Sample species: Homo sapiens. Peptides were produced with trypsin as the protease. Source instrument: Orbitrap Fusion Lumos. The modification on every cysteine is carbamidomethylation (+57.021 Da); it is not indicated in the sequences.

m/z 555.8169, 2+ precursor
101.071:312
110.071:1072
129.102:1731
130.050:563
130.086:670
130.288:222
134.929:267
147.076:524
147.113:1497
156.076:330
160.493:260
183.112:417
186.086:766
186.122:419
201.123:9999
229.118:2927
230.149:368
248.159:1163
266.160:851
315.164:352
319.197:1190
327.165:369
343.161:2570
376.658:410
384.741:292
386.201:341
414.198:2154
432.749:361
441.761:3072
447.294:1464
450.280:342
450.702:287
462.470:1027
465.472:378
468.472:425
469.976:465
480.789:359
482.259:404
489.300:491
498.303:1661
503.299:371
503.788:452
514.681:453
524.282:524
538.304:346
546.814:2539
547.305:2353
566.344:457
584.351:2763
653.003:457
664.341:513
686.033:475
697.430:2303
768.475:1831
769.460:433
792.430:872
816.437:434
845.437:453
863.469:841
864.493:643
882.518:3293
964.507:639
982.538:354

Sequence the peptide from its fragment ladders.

Charge 2+ and m/z 555.8169 put the neutral mass of the precursor at 1109.619 Da.

Take water plus a proton (19.018) as the start and read the y series from the C-terminus:
y1 147.113: +128.095 = K
y2 248.159: +101.046 = T
y3 319.197: +71.038 = A
y4 447.294: +128.097 = K
y5 584.351: +137.057 = H
y6 697.430: +113.079 = L/I
y7 768.475: +71.045 = A
y8 882.518: +114.043 = N
Remainder from the last y ion to MH+: 228.11 = possibly D + L/I, or E + V, or M + P

b series (read from the N-terminus; start 1.007, a proton):
b2 229.118: +228.111 = possibly D + L/I, or E + V, or M + P
b3 343.161: +114.043 = N
b4 414.198: +71.037 = A
b6 664.341: +250.143 = possibly H + L/I
b7 792.430: +128.089 = K
b8 863.469: +71.039 = A
b9 964.507: +101.038 = T
From the last b ion to the whole peptide (MH+ - H2O): 128.11 = K

Putting the steps together: <gap 228.111>NALHKATK. This is not a full sequence. L stands for leucine or isoleucine, which have the same mass.

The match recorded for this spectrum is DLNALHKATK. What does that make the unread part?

The gap of 228.111 is DL, calculated 228.111.
Whole peptide: calculated 1109.619 Da, measured 1109.619.

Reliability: confident
Ion assignments: 110.071 [H immonium], 129.102 [y1-H2O], 130.086 [y1-NH3], 147.113 [y1], 186.086 [internal NA], 201.123 [a2], 229.118 [b2], 230.149 [y2-H2O], 248.159 [y2], 266.160 [internal HK], 315.164 [a3], 319.197 [y3], 343.161 [b3], 384.741 [y7 2+], 386.201 [a4], 414.198 [b4], 432.749 [y8-H2O 2+], 441.761 [y8 2+], 447.294 [y4], 450.280 [internal ALHK], 489.300 [y9-H2O 2+], 498.303 [y9 2+], 546.814 [precursor-H2O 2+], 547.305 [precursor-NH3 2+], 566.344 [y5-H2O], 584.351 [y5], 664.341 [b6], 697.430 [y6], 768.475 [y7], 792.430 [b7], 863.469 [b8], 864.493 [y8-H2O], 882.518 [y8], 964.507 [b9]